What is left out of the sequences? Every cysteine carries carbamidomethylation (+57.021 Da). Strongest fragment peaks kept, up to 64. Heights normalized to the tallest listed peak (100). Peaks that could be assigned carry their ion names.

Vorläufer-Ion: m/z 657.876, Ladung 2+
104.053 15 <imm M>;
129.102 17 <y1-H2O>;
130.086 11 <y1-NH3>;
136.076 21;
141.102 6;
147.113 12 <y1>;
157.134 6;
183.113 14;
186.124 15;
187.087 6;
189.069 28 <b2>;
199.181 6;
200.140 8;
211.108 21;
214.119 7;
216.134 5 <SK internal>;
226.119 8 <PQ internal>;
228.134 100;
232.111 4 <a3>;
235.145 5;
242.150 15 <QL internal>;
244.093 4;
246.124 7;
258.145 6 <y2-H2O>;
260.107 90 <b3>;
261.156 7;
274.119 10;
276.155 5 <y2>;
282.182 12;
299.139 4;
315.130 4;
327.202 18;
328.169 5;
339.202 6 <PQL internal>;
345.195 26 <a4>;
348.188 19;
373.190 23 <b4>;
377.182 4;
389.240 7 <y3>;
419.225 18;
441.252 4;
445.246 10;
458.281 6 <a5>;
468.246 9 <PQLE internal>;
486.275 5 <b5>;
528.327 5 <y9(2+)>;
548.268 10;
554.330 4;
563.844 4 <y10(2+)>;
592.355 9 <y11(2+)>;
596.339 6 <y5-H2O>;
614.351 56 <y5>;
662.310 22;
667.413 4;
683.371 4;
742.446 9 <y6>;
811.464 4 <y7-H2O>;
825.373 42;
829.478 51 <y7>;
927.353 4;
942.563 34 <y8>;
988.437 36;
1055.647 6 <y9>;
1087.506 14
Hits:
1. MGALISKPQLEK	confident, 99%
Mods: none | Calculated monoisotopic mass: 1313.7377 Da | Share of listed intensity explained: 50% | Bond coverage: 10 of 11 | Taxon: Dicentrarchus labrax | Neutral mass: 1313.737 Da | Residues whose order the peaks leave open: P8-Q9
Probably co-isolated: INVYYNEASGGK [z=2] - b2 228.134, y3 261.156, b3 327.202, y4 348.188, y5 419.225, y6 548.268, y7 662.310, y8 825.373, y9 988.437, y10 1087.506

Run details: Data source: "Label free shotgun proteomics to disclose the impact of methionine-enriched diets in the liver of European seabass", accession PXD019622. The sample originates from Dicentrarchus labrax. Conditions of this sample: material: liver; time: 85 days of feeding. The digestion used trypsin. Acquisition instrument: Q Exactive.